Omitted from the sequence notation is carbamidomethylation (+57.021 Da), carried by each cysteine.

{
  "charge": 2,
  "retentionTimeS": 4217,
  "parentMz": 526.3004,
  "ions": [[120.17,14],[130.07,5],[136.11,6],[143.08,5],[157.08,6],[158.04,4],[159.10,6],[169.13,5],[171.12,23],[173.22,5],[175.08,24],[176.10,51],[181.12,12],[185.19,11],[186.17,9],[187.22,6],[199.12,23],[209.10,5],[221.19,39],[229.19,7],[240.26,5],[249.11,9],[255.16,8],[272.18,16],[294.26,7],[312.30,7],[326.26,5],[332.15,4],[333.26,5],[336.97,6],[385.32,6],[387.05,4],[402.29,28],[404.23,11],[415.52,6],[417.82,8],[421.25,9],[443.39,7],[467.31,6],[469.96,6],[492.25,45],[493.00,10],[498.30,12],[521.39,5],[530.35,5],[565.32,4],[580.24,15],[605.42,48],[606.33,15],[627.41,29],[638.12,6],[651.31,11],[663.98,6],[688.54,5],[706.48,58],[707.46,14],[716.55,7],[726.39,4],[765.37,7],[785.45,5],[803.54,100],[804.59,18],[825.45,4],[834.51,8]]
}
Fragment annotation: y1 +R = 175.08, y3 +FV = 421.25, y4 +A = 492.25, y5 +L = 605.42, y6 +T = 706.48, y7 +P = 803.54, y7^2+ = 402.29, b2 +FT = 249.11, y1-H2O = 157.08, y3-NH3 = 404.23, y7-H2O = 785.45, a2 = 221.19, y5 M+1 = 606.33, y6 M+1 = 707.46, y7 M+1 = 804.59
Likeliest peptide: FTPTLAFVR
Confidence: 0.99
Monoisotopic mass: 1050.5862 Da
Precursor error: +0.0 ppm
Intensity explained: 49%
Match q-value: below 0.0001
Taxon: Mycolicibacterium smegmatis
Neutral mass: 1050.586 Da
Residues whose order the peaks leave open: F1-T2, F7-V8

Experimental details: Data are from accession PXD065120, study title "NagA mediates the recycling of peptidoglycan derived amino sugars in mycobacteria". The sample derives from Mycolicibacterium smegmatis. Sample details: material: whole cells; medium: Middlebrook 7H9; time: mid-exponential phase (OD600 0.8); genotype: wild type. The proteins had been digested by trypsin. Mass spectrometer: Orbitrap Fusion. Expect fragment mass errors of up to 0.5 m/z.